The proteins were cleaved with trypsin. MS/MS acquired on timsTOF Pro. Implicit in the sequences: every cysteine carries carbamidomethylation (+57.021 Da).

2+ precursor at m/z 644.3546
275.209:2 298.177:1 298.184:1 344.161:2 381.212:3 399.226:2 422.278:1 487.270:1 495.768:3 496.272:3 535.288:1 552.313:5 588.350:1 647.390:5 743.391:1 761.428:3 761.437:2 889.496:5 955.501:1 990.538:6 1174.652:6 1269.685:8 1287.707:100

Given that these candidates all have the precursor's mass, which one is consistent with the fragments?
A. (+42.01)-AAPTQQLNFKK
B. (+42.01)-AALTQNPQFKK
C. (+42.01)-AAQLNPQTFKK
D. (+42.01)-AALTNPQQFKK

Choice B ((+42.01)-AALTQNPQFKK). Matching b and y ions: 4 for A, 12 for B, 4 for C and 9 for D.

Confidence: 99%
Fragment assignments: {"275.21": "y2", "298.18": "b3", "381.21": "y6++", "399.23": "b4", "422.28": "y3", "495.77": "y8++", "496.27": "y8++ iso1", "552.31": "y9++", "647.39": "y5", "761.43": "y6", "889.50": "y7", "990.54": "y8", "1174.65": "y10", "1287.71": "precursor"}